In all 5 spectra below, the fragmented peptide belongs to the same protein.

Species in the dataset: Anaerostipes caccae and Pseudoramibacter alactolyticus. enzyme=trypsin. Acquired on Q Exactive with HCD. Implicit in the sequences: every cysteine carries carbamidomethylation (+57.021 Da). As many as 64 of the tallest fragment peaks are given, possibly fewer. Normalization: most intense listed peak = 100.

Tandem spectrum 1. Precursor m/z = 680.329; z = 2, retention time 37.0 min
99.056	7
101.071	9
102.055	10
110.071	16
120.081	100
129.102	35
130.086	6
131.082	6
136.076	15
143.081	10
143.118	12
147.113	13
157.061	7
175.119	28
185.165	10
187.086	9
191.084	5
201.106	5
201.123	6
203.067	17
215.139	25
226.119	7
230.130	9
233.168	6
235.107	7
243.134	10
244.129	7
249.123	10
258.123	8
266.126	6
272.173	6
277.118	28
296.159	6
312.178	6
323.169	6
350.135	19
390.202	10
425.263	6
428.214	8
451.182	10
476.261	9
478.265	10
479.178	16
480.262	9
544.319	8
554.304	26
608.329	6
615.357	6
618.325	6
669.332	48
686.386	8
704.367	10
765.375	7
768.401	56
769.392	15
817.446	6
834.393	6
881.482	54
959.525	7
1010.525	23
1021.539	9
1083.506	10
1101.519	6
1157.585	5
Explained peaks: 175.119 is y1 +R, 312.178 is y2 +H, 425.263 is y3 +L, 554.304 is y4 +E, 669.332 is y5 +D, 768.401 is y6 +V, 881.482 is y7 +L, 1010.525 is y8 +E, 1157.585 is y9 +F, 203.067 is b2 +SD, 350.135 is b3 +F, 479.178 is b4 +E, 451.182 is a4, 215.139 is int EL-CO, 243.134 is int EL, 249.123 is int FE-CO, 277.118 is int FE, 390.202 is int FEL, 102.055 is Imm-E, 110.071 is Imm-H, 120.081 is Imm-F
What it could be: {"SDFELVDELHR": "99%"}

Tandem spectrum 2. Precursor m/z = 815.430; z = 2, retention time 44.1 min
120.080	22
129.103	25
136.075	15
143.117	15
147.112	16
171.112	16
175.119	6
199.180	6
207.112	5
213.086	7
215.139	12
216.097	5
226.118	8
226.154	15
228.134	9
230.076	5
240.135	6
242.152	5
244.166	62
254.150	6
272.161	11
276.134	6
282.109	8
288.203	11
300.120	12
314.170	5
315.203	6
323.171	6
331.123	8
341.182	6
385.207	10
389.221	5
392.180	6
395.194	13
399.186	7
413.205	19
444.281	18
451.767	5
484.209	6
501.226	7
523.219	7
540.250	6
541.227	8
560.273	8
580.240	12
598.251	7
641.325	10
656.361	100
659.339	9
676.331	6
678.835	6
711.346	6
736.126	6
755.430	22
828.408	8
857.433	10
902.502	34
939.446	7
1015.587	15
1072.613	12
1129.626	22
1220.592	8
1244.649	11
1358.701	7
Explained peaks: 147.112 is y1 +K, 244.166 is y2 +P, 444.281 is y4 +SI, 656.361 is y6 +PD, 755.430 is y7 +V, 902.502 is y8 +F, 1015.587 is y9 +L, 1072.613 is y10 +G, 1129.626 is y11 +G, 1244.649 is y12 +D, 1358.701 is y13 +N, 171.112 is b2 +GL, 272.161 is b3 +T, 501.226 is b5 +ND, 129.103 is y1-H2O, 226.154 is y2-H2O, 254.150 is b3-H2O, 484.209 is b5-NH3, 540.250 is b6-H2O, 541.227 is b6-NH3, 598.251 is b7-NH3, 143.117 is a2, 213.086 is int PD, 215.139 is int LT, 216.097 is int TN, 228.134 is int GGL, 230.076 is int ND, 282.109 is int PDS-H2O, 300.120 is int PDS, 331.123 is int TND, 399.186 is int VPDS, 413.205 is int PDSI, 120.080 is Imm-F
What it could be: {"GLTNDGGLFVPDSIPK": "99%"}

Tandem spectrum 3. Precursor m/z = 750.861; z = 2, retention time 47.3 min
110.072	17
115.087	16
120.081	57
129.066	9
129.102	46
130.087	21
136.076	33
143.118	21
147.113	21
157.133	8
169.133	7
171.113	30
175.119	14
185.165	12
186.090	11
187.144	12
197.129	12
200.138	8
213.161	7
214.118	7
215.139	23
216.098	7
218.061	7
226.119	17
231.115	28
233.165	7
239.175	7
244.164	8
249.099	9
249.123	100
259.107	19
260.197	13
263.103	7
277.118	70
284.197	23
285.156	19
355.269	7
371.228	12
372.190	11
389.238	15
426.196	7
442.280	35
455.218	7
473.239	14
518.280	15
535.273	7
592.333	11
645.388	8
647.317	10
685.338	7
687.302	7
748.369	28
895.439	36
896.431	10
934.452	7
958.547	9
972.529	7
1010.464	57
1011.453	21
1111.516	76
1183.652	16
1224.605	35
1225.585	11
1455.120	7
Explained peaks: 147.113 is y1 +K, 260.197 is y2 +L, 389.238 is y3 +E, 518.280 is y4 +E, 647.317 is y5 +E, 748.369 is y6 +T, 895.439 is y7 +F, 1010.464 is y8 +D, 1111.516 is y9 +T, 1224.605 is y10 +L, 277.118 is b2 +EF, 129.102 is y1-H2O, 130.087 is y1-NH3, 371.228 is y3-H2O, 259.107 is b2-H2O, 372.190 is b3-H2O, 473.239 is b4-H2O, 249.123 is a2, 187.144 is int LT-CO, 197.129 is int LT-H2O, 215.139 is int LT, 263.103 is int DF, 120.081 is Imm-F
What it could be: {"EFLTDFTEEELK": "99%"}

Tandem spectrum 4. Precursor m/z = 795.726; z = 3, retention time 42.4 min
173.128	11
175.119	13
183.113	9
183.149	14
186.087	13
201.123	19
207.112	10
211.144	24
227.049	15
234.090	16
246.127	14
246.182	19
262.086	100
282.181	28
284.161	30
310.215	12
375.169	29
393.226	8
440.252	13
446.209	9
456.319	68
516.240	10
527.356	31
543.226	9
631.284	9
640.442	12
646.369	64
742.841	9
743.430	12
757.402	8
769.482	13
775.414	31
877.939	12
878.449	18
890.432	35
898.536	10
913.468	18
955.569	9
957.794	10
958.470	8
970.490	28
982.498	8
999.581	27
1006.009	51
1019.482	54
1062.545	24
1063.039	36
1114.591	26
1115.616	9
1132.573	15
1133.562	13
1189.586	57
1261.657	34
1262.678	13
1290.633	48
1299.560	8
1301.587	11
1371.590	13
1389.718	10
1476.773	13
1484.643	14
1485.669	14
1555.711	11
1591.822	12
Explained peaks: 246.182 is y2 +VK, 456.319 is y4 +PI, 527.356 is y5 +A, 640.442 is y6 +I, 769.482 is y7 +E, 898.536 is y8 +E, 999.581 is y9 +T, 1114.591 is y10 +D, 1261.657 is y11 +F, 1476.773 is y13 +SK, 1591.822 is y14 +D, 877.939 is y15++ +Y, 913.468 is y16++ +A, 970.490 is y17++ +N, 1006.009 is y18++ +A, 1062.545 is y19++ +I, 262.086 is b2 +TC, 375.169 is b3 +I, 446.209 is b4 +A, 631.284 is b6 +NA, 1133.562 is y20-H2O++, 543.226 is b5-NH3, 234.090 is a2, 183.149 is int PI-CO, 186.087 is int AN, 211.144 is int PI, 282.181 is int IAP, 310.215 is int PIV, 878.449 is y15++ isotope, 1063.039 is y19++ isotope
What it could be: {"TCIANAYDSKFDTEEIAPIVK": "99%"}
Further peaks fit a co-eluting peptide: ISVTGLEDEPGVAFR (2+, m/z 795.41): 175.119 is y1, 201.123 is b2, 393.226 is y3, 646.369 is y6, 775.414 is y7, 890.432 is y8, 1019.482 is y9, 1189.586 is y11, 1290.633 is y12

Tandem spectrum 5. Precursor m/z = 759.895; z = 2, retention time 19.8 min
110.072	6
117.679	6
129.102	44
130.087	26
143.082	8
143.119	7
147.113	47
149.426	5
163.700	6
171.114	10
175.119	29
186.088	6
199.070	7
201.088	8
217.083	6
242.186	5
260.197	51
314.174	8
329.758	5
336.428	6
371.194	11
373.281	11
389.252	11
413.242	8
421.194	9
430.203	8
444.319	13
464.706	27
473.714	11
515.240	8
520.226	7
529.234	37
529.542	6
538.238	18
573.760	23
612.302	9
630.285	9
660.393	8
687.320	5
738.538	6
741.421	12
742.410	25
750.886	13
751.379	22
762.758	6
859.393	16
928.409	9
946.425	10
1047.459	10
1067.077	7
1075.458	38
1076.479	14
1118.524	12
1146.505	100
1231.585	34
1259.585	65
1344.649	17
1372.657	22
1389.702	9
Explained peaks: 147.113 is y1 +K, 260.197 is y2 +L, 373.281 is y3 +I, 444.319 is y4 +A, 660.393 is y6 +SE, 529.234 is b4, 630.285 is b5 +T, 859.393 is b8 +ASA, 430.203 is b8++, 946.425 is b9 +S, 473.714 is b9++, 1075.458 is b10 +E, 538.238 is b10++, 1146.505 is b11 +A, 573.760 is b11++, 1259.585 is b12 +I, 1372.657 is b13 +L, 129.102 is y1-H2O, 130.087 is y1-NH3, 242.186 is y2-H2O, 421.194 is b8-H2O++, 928.409 is b9-H2O, 464.706 is b9-H2O++, 1231.585 is a12, 750.886 is precursor-H2O++, 751.379 is precursor-NH3++, 199.070 is int SE-H2O, 201.088 is int EA, 217.083 is int SE
What it could be: {"NREETASASEAILK": "99%"}

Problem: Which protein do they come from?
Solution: Threonine synthase (thrC, B0MBY8, Anaerostipes caccae).

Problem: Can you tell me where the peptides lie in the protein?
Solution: NREETASASEAILK (10-23), GLTNDGGLFVPDSIPK (24-39), EFLTDFTEEELK (62-73), TCIANAYDSKFDTEEIAPIVK (74-94), SDFELVDELHR (446-456).

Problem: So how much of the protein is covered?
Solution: 74 of the 495 residues, or 15%.